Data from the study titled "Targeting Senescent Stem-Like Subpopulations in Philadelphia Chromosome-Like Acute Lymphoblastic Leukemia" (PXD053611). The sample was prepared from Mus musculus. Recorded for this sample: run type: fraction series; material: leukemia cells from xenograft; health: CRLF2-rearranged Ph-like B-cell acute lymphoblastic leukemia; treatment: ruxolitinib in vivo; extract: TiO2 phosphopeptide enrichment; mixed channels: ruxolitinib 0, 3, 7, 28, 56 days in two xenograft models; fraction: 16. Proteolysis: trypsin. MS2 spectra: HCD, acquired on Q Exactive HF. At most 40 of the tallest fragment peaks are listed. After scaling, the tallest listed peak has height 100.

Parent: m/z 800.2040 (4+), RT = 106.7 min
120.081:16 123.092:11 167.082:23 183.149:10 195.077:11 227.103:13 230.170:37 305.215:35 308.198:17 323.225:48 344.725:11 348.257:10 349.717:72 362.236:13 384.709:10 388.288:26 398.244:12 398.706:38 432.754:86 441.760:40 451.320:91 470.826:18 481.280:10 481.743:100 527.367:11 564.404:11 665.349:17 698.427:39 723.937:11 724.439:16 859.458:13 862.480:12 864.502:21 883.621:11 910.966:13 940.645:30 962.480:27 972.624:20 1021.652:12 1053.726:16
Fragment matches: y1 +K[+304.2071] 451.320; y2 +K[+304.2071] 883.621; y3 +G 940.645; y3++ 470.826; y4 +L 1053.726; y4++ 527.367; y12++ 972.624; b1 +[+304.2071]-G 362.236; b3++ +PR 308.198; b4++ +T[+79.9663] 398.706; b4-H3PO4 698.427; b4-H3PO4++ 349.717; b5-H3PO4++ 398.244; b6-H3PO4 962.480; b6-H3PO4++ 481.743; b14-H3PO4++ 910.966; int PPILED 665.349; cleaved tag 305.215
ID: [+304.2071]-GPRT[+79.9663]PS[+79.9663]PPPPILEDIILGK[+304.2071]K[+304.2071] (prob. 0.99)
Modifications: a TMTpro tag on the N-terminus, phosphorylation on T4, phosphorylation on S6, a TMTpro tag on K19 and a TMTpro tag on K20
Molecular formula: C122[13C]21H242N28[15N]6O42P2
Calculated mass: 3196.7848 Da
Mass error: +0.7 ppm
Backbone bonds with an ion: 8 of 19
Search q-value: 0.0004
Source protein: Zinc finger CCCH domain-containing protein 13 (Zc3h13, E9Q784)
Position in protein: 260-279